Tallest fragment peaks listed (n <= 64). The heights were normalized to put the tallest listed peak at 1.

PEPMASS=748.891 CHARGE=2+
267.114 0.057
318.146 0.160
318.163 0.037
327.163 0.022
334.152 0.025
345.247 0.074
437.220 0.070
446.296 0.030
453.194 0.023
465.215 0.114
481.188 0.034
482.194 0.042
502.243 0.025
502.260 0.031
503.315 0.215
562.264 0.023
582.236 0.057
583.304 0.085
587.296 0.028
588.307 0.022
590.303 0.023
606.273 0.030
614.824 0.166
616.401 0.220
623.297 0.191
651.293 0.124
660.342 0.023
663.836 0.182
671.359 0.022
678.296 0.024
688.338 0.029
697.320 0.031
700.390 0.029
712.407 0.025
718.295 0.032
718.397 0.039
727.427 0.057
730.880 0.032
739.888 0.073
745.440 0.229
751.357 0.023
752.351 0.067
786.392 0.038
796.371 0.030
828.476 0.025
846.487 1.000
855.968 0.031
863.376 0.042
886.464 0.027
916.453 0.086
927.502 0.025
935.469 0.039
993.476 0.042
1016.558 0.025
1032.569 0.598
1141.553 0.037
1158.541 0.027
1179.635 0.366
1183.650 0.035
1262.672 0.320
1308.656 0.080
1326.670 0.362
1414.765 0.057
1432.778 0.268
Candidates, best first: {"GLM(+15.99)FWTEIGTVVK": "99%"}
Modifications: oxidation on M3
Calculated mass: 1495.7745 Da
Intensity explained: 73%
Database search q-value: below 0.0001
Observed mass: 1495.767 Da
Residues the ladder does not order: G1-L2, V11-K13
Annotation:
* 318.15 = b3
* 334.15 = FW internal
* 345.25 = y3
* 437.22 = a4
* 446.30 = y4
* 465.22 = b4
* 481.19 = M(+15.99)FW internal
* 503.32 = y5
* 582.24 = M(+15.99)FWT internal
* 587.30 = b5-CH4SO
* 616.40 = y6
* 623.30 = a5
* 651.29 = b5
* 663.84 = y11++
* 688.34 = b6-CH4SO
* 727.43 = y7-H2O
* 739.89 = parent-H2O++
* 745.44 = y7
* 828.48 = y8-H2O
* 846.49 = y8
* 863.38 = b7-H2O
* 1032.57 = y9
* 1179.64 = y10
* 1262.67 = y11-CH4SO
* 1308.66 = y11-H2O
* 1326.67 = y11

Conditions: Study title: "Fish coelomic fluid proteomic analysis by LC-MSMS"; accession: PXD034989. Protease: trypsin. Which instrument? timsTOF Pro.